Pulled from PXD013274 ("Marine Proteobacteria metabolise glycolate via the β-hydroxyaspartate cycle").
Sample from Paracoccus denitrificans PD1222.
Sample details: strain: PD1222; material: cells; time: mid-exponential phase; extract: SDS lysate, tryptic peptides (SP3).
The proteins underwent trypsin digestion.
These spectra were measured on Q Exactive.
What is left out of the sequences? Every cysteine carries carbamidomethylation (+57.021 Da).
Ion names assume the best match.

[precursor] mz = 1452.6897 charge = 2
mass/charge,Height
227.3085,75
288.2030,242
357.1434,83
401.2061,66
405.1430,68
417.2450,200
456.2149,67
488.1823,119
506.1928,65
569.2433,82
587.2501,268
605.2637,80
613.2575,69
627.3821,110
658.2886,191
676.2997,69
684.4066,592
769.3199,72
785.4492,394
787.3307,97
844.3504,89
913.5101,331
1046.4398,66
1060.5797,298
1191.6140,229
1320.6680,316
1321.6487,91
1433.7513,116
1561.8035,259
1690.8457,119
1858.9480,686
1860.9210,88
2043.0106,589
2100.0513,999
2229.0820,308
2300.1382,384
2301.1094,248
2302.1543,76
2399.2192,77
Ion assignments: 288.2030 y2, 401.2061 internal ETVA, 405.1430 b4, 417.2450 y3, 488.1823 b5-H2O, 506.1928 b5, 587.2501 b6-H2O, 605.2637 b6, 627.3821 y5, 658.2886 b7-H2O, 676.2997 b7, 684.4066 y6, 785.4492 y7, 787.3307 b8-H2O, 844.3504 b9-H2O, 913.5101 y8, 1046.4398 b11, 1060.5797 y9, 1191.6140 y10, 1320.6680 y11, 1433.7513 y12, 1561.8035 y13, 1690.8457 y14, 1858.9480 y16, 2043.0106 y18, 2100.0513 y19, 2229.0820 y20, 2300.1382 y21, 2399.2192 y22
Sequence: MGSETVAEGPSPAEQLEMFQTGPIELR, 0.99
PTMs: none
Elemental formula: C124H198N32O44S2
Mass error: -1.1 ppm
Explained intensity: 89%
Bonds covered: 19 of 26
Source protein: PhoH-like protein (Pden_3692, A1B8B5)
Location: 95-121
Species: Paracoccus denitrificans
Observed mass: 2903.365 Da
Residues the ladder does not order: M1-E4, P10-S11, P12-A13, P23-I24, L26-R27